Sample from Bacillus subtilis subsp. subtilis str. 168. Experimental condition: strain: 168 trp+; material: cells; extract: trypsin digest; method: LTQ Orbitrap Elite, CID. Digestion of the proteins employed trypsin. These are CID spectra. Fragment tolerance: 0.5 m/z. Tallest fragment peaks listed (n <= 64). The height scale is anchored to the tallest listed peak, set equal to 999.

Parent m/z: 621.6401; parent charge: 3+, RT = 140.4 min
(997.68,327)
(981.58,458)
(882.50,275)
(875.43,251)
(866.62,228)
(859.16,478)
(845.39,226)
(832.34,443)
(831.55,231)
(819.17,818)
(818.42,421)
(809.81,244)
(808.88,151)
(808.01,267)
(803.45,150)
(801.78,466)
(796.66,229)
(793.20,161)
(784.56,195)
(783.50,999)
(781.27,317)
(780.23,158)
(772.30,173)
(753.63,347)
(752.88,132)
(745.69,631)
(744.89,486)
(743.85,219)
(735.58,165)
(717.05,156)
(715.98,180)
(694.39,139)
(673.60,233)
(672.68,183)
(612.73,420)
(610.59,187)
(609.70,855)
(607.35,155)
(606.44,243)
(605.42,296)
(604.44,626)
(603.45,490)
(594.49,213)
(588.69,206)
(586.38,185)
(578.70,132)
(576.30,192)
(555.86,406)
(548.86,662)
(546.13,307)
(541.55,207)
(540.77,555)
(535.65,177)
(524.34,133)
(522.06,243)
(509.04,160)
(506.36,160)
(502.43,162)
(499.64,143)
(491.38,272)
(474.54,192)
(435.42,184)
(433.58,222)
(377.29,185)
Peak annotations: [(506.36, "y4"), (783.50, "y6 +YN"), (882.50, "y7 +V"), (997.68, "y8 +D"), (499.64, "y8++"), (555.86, "y9++ +I"), (866.62, "b7"), (981.58, "b8 +D"), (491.38, "b8++"), (540.77, "b9++ +V"), (859.16, "b14++"), (377.29, "y3 or b3"), (743.85, "y12++ or b12++"), (784.56, "y6 isotope")]
Possible sequences: {"QTFQTFIDVYNEMVK": "99%"}
Modified residues: none
Precursor mass error: +3.5 ppm
Intensity explained: 26%
Backbone bonds with an ion: 6 of 14
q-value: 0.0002
Protein match: Uncharacterized protein YeaA (yeaA, O34803)
Protein positions: 92-106
Neutral mass: 1861.898 Da
Order not fixed by the main ion series: Q1-F6, Y10-N11, E12-V14